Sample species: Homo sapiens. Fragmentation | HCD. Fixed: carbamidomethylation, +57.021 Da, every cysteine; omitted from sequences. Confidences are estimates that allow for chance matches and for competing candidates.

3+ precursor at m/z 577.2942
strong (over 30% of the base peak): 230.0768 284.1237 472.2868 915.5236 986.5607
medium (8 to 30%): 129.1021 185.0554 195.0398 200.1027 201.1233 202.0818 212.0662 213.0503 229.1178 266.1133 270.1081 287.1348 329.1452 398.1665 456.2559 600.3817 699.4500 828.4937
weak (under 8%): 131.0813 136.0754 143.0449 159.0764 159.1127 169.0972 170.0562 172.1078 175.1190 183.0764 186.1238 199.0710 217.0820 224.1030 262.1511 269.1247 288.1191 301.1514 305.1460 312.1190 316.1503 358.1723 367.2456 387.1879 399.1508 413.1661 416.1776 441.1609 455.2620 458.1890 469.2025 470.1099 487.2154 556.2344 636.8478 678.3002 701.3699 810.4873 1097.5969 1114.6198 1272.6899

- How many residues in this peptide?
  It has 16 residues.

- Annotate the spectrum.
  262.1511	y(2) +RS
472.2868	y(4) +PL
600.3817	y(5) +K
699.4500	y(6) +V
828.4937	y(7) +E
915.5236	y(8) +S
986.5607	y(9) +A
1114.6198	y(10) +Q
1272.6899	y(12) +SA
636.8478	y(12)++
701.3699	y(13)++ +E
230.0768	b(2) +DN
329.1452	b(3) +V
458.1890	b(4) +E
455.2620	y(4)-NH3
810.4873	y(7)-H2O
1097.5969	y(10)-NH3
212.0662	b(2)-H2O
213.0503	b(2)-NH3
312.1190	b(3)-NH3
441.1609	b(4)-NH3
202.0818	a(2)
301.1514	a(3)
131.0813	int(SA-CO)
159.0764	int(SA)
172.1078	int(AQ-CO)
199.0710	int(ES-H2O)
200.1027	int(AQ)
201.1233	int(VE-CO)
217.0820	int(ES)
229.1178	int(VE)
269.1247	int(SAQ-H2O)
270.1081	int(ESA-H2O)
287.1348	int(SAQ)
288.1191	int(ESA)
316.1503	int(VES)
358.1723	int(SAQA)
367.2456	int(PLR)
387.1879	int(VESA)
416.1776	int(ESAQ)

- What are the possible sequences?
  DNVESAQASEVKPLRS
Conf.: firm

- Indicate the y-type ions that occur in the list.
  y2, y4, y5, y6, y7, y8, y9, y10, y12 and y13.

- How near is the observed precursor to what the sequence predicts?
  m/z calculated: 577.2954. Resulting error: -2.0 ppm.

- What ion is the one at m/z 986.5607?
  The annotation at m/z 986.5607 is y(9), which stands for the last 9 residues (ASEVKPLRS), charge 1+.

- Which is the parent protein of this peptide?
  Cadherin-17 (CDH17, Q12864), residues 817 to 832.